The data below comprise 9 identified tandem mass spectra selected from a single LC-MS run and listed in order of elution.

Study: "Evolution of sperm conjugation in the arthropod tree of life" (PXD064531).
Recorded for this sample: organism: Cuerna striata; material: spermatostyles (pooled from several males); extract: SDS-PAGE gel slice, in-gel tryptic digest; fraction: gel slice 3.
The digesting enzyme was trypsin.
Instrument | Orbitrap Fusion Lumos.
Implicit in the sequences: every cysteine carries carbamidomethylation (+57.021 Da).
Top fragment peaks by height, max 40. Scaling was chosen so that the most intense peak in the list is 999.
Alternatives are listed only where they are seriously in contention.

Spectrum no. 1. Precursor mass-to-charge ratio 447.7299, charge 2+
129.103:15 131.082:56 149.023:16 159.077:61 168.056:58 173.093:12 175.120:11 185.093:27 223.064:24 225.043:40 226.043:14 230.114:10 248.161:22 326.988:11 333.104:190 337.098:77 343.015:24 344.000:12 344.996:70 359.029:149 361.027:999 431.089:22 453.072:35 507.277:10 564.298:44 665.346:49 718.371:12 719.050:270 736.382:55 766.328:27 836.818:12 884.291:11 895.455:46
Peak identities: 248.161 is y2+, 507.277 is y5+, 564.298 is y6+, 665.346 is y7+, 736.382 is y8+, 159.077 is b2+, 230.114 is b3+, 129.103 is y1-H2O+, 718.371 is y8-H2O+, 131.082 is a2+
Candidates, best first:
1. SAATGTSATK, probability 0.90
Modified residues: none

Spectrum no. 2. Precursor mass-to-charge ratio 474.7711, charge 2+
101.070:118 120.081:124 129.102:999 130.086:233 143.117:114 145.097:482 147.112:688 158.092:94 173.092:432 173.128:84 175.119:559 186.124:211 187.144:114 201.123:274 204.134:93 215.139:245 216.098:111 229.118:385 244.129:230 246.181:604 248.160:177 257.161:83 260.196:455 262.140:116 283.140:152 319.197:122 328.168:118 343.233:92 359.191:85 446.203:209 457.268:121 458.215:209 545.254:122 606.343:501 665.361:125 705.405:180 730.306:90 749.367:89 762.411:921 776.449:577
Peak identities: 147.112 is y1+, 248.160 is y2+, 319.197 is y3+, 606.343 is y6+, 776.449 is y8+, 173.092 is b2+, 244.129 is b3+, 129.102 is y1-H2O+, 130.086 is y1-NH3+, 145.097 is a2+, 359.191 is int. AVST
Candidates, best first:
1. TAAVSTVATK, probability 0.99
Modified residues: none

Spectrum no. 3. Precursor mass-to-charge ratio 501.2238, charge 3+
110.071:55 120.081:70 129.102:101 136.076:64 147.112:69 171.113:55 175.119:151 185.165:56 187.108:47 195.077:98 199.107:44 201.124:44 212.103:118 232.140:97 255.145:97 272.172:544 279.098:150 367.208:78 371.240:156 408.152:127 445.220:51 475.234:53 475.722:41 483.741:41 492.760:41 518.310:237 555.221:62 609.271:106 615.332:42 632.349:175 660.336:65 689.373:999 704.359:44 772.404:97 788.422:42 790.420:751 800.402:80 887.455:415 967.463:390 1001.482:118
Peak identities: 175.119 is y1+, 232.140 is y2+, 171.113 is b2+, 110.071 is imm. H, 120.081 is imm. F
Candidates, best first:
1. IGHEFEDETPDGR, probability 0.90
Modified residues: none
Probable co-eluting peptide: NPTGNFVPR (2+), giving 212.103 is b2+, 272.172 is y2+, 371.240 is y3+, 518.310 is y4+, 632.349 is y5+, 689.373 is y6+, 790.420 is y7+

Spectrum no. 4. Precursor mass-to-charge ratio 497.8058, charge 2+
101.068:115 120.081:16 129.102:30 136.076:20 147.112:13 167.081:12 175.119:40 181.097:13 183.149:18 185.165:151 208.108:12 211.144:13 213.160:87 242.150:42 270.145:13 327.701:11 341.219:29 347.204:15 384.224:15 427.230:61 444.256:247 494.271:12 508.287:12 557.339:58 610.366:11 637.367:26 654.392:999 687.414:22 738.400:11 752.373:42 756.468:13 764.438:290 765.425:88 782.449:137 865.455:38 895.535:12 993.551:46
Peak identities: 175.119 is y1+, 347.204 is y3+, 444.256 is y4+, 557.339 is y5+, 654.392 is y6+, 327.701 is y6++, 782.449 is y7+, 895.535 is y8+, 213.160 is b2+, 341.219 is b3+, 427.230 is y4-NH3+, 637.367 is y6-NH3+, 764.438 is y7-H2O+, 765.425 is y7-NH3+, 185.165 is a2+, 183.149 is int. PL-CO, 211.144 is int. PL, 242.150 is int. LQ, 270.145 is int. PTA
Candidates, best first:
1. VLQPLPTAR, probability 0.99
Modified residues: none

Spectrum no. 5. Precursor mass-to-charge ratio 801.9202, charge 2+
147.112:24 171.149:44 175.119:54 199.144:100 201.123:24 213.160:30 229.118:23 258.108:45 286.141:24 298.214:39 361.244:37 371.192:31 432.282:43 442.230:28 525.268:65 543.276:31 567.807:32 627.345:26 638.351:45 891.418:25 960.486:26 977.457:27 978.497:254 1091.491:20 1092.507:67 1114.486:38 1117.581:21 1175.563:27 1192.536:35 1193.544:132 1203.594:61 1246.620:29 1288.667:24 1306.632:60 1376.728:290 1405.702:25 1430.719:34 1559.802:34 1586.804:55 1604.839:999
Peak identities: 175.119 is y1+, 977.457 is y8+, 1091.491 is y9+, 1192.536 is y10+, 199.144 is b2+, 298.214 is b3+, 171.149 is a2+
Candidates, best first:
1. VVVLTNSSLEEQER, probability 0.90
Modified residues: none

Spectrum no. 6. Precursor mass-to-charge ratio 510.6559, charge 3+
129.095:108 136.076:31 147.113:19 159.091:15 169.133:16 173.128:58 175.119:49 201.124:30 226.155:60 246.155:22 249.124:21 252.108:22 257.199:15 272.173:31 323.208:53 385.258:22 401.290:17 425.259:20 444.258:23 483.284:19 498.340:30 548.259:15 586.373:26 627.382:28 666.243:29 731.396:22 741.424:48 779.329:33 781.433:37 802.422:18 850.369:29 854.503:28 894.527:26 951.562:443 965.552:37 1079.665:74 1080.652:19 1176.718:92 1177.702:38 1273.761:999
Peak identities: 175.119 is y1+, 272.173 is y2+, 385.258 is y3+, 498.340 is y4+, 627.382 is y5+, 741.424 is y6+, 854.503 is y7+, 951.562 is y8+, 1079.665 is y9+, 1176.718 is y10+, 1273.761 is y11+, 425.259 is y11+++, 257.199 is b2+, 226.155 is b4++, 323.208 is int. KPP
Candidates, best first:
1. KKPPKPLNELLPR, probability 0.99
Modified residues: none

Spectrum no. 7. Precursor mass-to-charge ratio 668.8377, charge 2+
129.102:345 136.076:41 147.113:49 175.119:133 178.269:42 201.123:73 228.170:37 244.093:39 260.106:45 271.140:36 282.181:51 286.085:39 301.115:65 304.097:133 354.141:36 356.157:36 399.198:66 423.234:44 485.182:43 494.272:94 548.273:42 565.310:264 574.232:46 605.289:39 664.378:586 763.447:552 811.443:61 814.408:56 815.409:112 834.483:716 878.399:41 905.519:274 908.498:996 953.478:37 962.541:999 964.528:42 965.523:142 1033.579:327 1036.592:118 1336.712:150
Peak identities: 175.119 is y1+, 423.234 is y3+, 494.272 is y4+, 565.310 is y5+, 664.378 is y6+, 763.447 is y7+, 834.483 is y8+, 905.519 is y9+, 962.541 is y10+, 1033.579 is y11+, 304.097 is b3+, 574.232 is b7+, 286.085 is b3-H2O+, 485.182 is b6-H2O+, 260.106 is int. MAG, 271.140 is int. AGAA
Candidates, best first:
1. GDMAGAAVVAATFR, probability 0.99
Modified residues: none

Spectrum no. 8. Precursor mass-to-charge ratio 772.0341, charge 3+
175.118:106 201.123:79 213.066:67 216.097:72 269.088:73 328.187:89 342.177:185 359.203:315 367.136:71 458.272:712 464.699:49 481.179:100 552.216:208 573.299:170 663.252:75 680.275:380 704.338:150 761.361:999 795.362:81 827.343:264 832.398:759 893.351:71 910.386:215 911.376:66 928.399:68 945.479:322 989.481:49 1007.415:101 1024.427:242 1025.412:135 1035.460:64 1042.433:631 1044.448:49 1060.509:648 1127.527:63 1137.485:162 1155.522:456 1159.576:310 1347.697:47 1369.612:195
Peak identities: 175.118 is y1+, 359.203 is y3+, 458.272 is y4+, 573.299 is y5+, 704.338 is y6+, 761.361 is y7+, 832.398 is y8+, 945.479 is y9+, 1060.509 is y10+, 1159.576 is y11+, 367.136 is b3+, 481.179 is b4+, 552.216 is b5+, 680.275 is b6+, 827.343 is b7+, 928.399 is b8+, 464.699 is b8++, 1042.433 is b9+, 1155.522 is b10+, 1369.612 is b12+, 342.177 is y3-NH3+, 663.252 is b6-NH3+, 910.386 is b8-H2O+, 1024.427 is b9-H2O+, 1025.412 is b9-NH3+, 1127.527 is a10+, 216.097 is int. TN, 328.187 is int. IVD
Candidates, best first:
1. DNHNAQFTNIVDIAGMDVPSR, probability 0.99
Modified residues: none

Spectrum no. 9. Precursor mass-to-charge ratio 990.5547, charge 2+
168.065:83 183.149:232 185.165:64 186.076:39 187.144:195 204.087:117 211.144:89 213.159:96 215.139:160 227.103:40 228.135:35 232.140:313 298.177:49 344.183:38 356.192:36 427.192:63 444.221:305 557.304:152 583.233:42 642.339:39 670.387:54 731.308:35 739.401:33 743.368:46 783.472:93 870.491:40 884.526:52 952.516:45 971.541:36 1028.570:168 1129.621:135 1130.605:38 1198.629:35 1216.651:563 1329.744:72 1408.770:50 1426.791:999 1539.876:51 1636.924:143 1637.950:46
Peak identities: 232.140 is y2+, 444.221 is y4+, 557.304 is y5+, 670.387 is y6+, 783.472 is y7+, 884.526 is y8+, 1028.570 is y10+, 1129.621 is y11+, 1216.651 is y12+, 1329.744 is y13+, 1426.791 is y14+, 1539.876 is y15+, 1636.924 is y16+, 215.139 is b2+, 344.183 is b3+, 427.192 is y4-NH3+, 1408.770 is y14-H2O+, 187.144 is a2+, 183.149 is int. PL-CO, 211.144 is int. PL, 227.103 is int. EP, 298.177 is int. PIS
Candidates, best first:
1. TLEPLPISTGSTLIIPDGR, probability 0.99
Modified residues: none